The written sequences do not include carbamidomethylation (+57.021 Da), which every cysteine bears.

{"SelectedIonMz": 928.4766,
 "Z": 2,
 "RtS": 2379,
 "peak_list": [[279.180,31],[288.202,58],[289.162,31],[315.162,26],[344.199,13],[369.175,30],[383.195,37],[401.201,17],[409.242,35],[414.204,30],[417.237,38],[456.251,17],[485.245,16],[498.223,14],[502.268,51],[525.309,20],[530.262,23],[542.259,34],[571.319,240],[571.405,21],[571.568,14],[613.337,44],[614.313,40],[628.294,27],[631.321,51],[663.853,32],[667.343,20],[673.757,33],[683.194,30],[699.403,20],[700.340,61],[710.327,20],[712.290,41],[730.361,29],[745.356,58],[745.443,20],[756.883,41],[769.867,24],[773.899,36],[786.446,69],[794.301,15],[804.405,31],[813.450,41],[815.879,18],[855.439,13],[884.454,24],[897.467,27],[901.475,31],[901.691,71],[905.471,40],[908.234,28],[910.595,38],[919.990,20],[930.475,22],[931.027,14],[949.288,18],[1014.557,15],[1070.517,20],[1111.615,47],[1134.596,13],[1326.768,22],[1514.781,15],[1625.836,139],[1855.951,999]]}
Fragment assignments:
y2	288.202
b3	344.199
internal LGET	401.201
y4-H2O	456.251
a5	502.268
b5	530.262
y5	571.319
y11^2	613.337
b6	631.321
y12^2	663.853
y6	699.403
b7	745.356
y14^2	756.883
y7	786.446
y8-NH3	884.454
y8	901.475
y9	1014.557
b10	1070.517
y10	1111.615
y15	1625.836
p	1855.951
Top hit: VMLGETNPIDSKPGT[Formyl]IR (85%)
Formula: C79H134N22O27S
Calculated monoisotopic mass: 1854.9509 Da
Precursor mass error: -6.6 ppm
Share of listed intensity explained: 63%
Bonds covered: 11 of 16
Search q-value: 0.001
Measured neutral mass: 1854.939 Da
Order taken from the database: V1-M2, G4-E5, P13-T15, I16-R17

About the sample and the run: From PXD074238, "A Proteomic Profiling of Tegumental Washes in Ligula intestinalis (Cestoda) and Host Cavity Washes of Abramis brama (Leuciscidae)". The proteins underwent trypsin digestion. MS instrument: timsTOF Pro.